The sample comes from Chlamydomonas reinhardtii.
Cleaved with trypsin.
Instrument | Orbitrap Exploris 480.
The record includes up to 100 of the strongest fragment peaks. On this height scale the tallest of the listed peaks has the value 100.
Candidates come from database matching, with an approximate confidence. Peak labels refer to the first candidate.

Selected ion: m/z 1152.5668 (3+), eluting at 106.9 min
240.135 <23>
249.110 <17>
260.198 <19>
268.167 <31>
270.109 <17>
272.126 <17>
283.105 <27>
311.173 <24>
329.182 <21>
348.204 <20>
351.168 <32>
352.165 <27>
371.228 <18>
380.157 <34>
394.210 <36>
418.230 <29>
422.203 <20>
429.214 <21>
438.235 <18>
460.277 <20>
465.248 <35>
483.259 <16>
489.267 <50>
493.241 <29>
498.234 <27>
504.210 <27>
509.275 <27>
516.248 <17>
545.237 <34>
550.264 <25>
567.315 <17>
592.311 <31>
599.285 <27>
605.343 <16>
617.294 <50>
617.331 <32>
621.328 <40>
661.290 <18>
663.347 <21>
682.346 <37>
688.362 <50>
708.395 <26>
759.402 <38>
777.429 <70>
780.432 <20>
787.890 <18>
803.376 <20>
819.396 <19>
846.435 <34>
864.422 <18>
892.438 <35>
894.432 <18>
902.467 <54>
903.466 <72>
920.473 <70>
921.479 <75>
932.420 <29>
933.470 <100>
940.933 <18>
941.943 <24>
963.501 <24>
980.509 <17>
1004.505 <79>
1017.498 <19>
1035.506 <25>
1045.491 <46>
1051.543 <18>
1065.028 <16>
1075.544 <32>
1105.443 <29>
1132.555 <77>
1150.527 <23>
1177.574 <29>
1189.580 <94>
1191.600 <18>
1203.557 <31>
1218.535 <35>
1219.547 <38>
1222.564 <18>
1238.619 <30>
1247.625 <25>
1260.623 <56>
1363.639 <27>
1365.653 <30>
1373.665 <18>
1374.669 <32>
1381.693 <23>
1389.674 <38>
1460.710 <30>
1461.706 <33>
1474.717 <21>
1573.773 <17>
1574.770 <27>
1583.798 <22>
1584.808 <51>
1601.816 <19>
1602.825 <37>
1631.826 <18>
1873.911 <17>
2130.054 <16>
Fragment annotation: no assignments
ID: unidentified
Measured neutral mass: 3454.679 Da